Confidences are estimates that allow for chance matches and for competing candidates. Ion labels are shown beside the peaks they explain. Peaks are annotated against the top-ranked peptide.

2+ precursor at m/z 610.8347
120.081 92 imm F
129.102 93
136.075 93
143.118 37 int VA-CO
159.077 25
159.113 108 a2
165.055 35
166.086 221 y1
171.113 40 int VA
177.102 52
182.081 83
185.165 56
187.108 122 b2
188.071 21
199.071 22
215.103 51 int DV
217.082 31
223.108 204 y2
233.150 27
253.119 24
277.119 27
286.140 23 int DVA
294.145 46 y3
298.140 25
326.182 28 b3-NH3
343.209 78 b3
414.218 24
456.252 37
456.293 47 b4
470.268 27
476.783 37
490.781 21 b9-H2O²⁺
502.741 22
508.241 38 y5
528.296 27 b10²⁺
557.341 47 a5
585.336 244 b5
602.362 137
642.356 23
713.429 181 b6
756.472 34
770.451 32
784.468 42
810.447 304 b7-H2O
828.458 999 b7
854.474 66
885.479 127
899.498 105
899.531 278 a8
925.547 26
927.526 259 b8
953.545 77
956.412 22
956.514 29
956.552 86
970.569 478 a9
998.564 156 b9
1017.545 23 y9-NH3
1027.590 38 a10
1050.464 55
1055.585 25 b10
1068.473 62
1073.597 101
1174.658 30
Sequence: SVRIEKDVAGF (prob. 99%)
Chemical formula: C54H89N15O17 | Monoisotopic mass: 1219.6561 Da | Error: -1.0 ppm | Matched intensity: 70% | Bond coverage: 9 of 10 | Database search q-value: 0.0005 | Precursor neutral mass: 1219.655 Da | Stretches of unproven order: S1-V2

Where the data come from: The sample was obtained from Caenorhabditis elegans. Sample details: strain: syp-4::ha(ie29); gfp::cosa-1(meIs8); genotype: HA-tagged SYP-4, GFP-tagged COSA-1; material: meiotic nuclei from germline; time: young adult (48 hours after L1); medium: peptone-enriched nematode growth medium with E. coli OP50; treatment: bait: anti-HA antibody (SYP-4::HA); extract: anti-HA immunoprecipitation, in-gel digestion. Digestion was done with chymotrypsin.